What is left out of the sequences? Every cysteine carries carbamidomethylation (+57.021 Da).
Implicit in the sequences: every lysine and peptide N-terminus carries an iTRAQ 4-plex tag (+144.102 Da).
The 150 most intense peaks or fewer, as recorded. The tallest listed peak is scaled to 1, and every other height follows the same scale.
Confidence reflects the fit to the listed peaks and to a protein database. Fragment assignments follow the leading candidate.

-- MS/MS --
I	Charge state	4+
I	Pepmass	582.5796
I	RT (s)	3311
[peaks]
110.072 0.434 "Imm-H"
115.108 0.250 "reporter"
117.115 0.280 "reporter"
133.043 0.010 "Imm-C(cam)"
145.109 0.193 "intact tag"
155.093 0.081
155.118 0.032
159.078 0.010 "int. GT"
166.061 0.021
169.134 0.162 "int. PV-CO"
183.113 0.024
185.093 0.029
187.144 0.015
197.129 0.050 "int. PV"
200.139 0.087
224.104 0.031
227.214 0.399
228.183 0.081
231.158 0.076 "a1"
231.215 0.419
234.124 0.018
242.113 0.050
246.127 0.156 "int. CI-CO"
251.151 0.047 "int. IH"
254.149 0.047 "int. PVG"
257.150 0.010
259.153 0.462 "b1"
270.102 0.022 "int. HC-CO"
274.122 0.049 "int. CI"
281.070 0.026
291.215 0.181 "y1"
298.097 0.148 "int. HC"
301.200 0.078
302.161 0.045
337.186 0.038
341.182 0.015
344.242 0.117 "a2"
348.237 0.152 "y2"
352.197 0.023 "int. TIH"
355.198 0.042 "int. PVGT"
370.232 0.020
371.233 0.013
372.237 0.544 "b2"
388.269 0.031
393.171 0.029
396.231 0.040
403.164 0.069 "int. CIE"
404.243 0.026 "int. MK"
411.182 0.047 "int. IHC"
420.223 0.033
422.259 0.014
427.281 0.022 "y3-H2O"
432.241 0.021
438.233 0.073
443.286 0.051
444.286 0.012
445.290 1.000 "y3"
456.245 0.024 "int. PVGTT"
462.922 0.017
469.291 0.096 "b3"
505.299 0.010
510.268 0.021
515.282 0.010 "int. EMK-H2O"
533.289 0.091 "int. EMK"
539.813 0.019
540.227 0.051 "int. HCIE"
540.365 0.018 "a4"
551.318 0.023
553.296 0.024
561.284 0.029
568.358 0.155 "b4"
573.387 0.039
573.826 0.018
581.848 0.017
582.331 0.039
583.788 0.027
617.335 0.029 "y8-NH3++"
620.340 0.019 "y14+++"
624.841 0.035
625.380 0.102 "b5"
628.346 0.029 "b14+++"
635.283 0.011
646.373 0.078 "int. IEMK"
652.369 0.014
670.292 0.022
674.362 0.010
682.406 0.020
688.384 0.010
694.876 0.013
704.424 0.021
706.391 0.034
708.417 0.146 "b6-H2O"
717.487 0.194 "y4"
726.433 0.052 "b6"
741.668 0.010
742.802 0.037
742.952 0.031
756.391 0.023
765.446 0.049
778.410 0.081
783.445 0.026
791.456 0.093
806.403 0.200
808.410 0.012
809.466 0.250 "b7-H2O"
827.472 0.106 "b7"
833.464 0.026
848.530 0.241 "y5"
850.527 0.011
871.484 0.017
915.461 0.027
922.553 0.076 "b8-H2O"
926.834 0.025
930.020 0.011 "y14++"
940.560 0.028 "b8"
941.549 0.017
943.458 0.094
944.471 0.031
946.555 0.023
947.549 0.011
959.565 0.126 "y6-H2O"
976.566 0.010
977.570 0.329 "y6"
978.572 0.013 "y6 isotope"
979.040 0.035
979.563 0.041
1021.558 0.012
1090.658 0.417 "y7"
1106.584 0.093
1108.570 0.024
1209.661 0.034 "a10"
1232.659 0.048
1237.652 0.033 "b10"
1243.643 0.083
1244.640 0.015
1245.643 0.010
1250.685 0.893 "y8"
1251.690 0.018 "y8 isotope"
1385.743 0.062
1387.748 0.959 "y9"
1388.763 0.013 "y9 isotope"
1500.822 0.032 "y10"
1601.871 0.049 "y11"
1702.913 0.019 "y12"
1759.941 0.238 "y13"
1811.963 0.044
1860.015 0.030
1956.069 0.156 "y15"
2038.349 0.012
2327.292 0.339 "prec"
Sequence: NIPVGTTIHCIEMKPGK
Confidence: confident
Other contenders: none found
Mods: only the fixed ones; Formula: C94[13C]9H175N26[15N]3O27S2; Theoretical neutral mass: 2326.2867 Da; Matched intensity: 73%; Bonds covered: 16 of 16; Observed mass: 2326.289 Da; Order taken from the database: none

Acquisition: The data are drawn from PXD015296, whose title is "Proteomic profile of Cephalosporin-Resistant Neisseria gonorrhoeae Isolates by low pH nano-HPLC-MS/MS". The sample material stems from Neisseria gonorrhoeae. Experimental condition: material: cells; medium: GC agar; time: 20 h growth; extract: whole-cell lysate, tryptic peptides; itraq channels: reference strain ATCC 49226 (114) and three cephalosporin-resistant clinical isolates (115, 116, 117). Protease used: trypsin. Source instrument: Q Exactive.